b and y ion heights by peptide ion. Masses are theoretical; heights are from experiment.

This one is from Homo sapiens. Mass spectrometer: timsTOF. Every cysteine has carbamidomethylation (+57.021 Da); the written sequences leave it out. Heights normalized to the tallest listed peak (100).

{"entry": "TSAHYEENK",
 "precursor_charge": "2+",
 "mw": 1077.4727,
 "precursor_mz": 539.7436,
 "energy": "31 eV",
 "mz_values": [682.304, 819.363, 818.332, 977.432, 689.289, 519.241, 890.400],
 "intensity_values": [100, 78, 51, 49, 38, 24, 10],
 "ann": ["y5", "y6", "b7", "y8", "b6", "y4", "y7"]}

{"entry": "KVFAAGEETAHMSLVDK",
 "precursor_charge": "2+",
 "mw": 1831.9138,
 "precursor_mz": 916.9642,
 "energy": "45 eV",
 "mz_values": [900.461, 561.324, 361.208, 832.420, 692.365, 517.313, 375.239, 1001.508, 1141.564],
 "intensity_values": [100, 83, 60, 58, 53, 50, 37, 25, 21],
 "ann": ["y8", "y5", "y3", "b8", "y6", "b5", "b3", "y9", "b11"]}

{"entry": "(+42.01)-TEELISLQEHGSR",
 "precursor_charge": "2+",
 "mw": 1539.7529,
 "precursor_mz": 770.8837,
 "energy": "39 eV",
 "mz_values": [1026.533, 515.235, 1268.659, 319.172, 1139.617, 402.151, 826.417, 628.319],
 "intensity_values": [100, 51, 50, 40, 39, 32, 6, 4],
 "ann": ["y9", "b4", "y11", "y3", "y10", "b3", "y7", "b5"]}